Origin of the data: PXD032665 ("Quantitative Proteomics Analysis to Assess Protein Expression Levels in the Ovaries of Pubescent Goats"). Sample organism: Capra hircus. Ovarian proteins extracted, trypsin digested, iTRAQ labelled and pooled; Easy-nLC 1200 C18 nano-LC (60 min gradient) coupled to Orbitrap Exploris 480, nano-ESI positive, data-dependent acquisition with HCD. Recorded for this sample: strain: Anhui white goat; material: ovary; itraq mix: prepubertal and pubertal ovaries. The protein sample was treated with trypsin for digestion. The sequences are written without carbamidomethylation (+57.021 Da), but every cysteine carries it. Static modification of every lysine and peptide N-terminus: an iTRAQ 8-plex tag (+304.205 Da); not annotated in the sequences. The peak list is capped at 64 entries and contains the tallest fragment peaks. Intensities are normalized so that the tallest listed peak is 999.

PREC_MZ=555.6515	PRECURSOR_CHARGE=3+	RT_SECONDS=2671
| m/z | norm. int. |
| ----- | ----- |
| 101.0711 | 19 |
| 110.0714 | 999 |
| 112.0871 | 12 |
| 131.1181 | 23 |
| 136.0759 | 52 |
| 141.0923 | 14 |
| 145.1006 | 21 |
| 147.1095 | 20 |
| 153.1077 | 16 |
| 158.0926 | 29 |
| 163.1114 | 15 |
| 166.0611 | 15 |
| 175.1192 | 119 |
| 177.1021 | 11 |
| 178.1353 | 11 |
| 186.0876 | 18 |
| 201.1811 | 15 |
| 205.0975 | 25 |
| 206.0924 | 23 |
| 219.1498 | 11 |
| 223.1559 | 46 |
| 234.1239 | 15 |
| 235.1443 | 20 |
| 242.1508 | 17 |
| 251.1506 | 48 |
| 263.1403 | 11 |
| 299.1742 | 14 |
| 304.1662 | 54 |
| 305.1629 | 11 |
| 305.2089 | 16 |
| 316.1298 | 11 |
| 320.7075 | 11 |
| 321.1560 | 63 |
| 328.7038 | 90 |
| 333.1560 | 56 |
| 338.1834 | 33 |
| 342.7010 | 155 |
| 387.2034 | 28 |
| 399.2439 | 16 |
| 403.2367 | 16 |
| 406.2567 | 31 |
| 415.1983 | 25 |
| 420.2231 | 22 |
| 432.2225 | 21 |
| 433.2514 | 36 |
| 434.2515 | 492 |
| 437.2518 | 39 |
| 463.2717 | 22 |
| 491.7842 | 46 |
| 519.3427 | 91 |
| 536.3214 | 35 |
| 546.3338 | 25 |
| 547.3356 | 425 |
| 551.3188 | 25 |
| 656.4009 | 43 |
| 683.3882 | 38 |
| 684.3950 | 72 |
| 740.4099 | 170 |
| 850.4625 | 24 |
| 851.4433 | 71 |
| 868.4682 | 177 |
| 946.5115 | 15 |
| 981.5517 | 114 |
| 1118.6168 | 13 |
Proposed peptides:
1. ELHLQGFVVYR (prob. 99%)
Molecular formula: C71[13C]7H121N20[15N]O19 | Error: -1.6 ppm | Intensity explained: 88% | Bond coverage: 10 of 10 | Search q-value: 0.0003 | From protein: Prostaglandin reductase 1 (PTGR1, A0A452G837) | Location: 263-273 | Species: Capra hircus | Order not fixed by the main ion series: none
Ion assignments: y1 = 175.1192, y2 = 338.1834, y3 = 437.2518, y4 = 536.3214, y5 = 683.3882, y6 = 740.4099, y7 = 868.4682, y8 = 981.5517, y9 = 1118.6168, b1 = 434.2515, b2 = 547.3356, b3 = 684.3950, b3^2 = 342.7010, b4^2 = 399.2439, b5^2 = 463.2717, b6^2 = 491.7842, y1-NH3 = 158.0926, y2-NH3 = 321.1560, y3-NH3 = 420.2231, y7-NH3 = 851.4433, a1 = 406.2567, a2 = 519.3427, a3 = 656.4009, internal-GF-CO = 177.1021, internal-QG = 186.0876, internal-GF = 205.0975, internal-LH-CO = 223.1559, internal-VY-CO = 235.1443, internal-LQ = 242.1508, internal-LH = 251.1506, internal-VY = 263.1403, internal-LQG = 299.1742, internal-GFV = 304.1662, internal-QGF = 333.1560, internal-GFVV = 403.2367, internal-QGFV = 432.2225, Imm-Q = 101.0711, Imm-H = 110.0714, Imm-R-NH3 = 112.0871, Imm-Y = 136.0759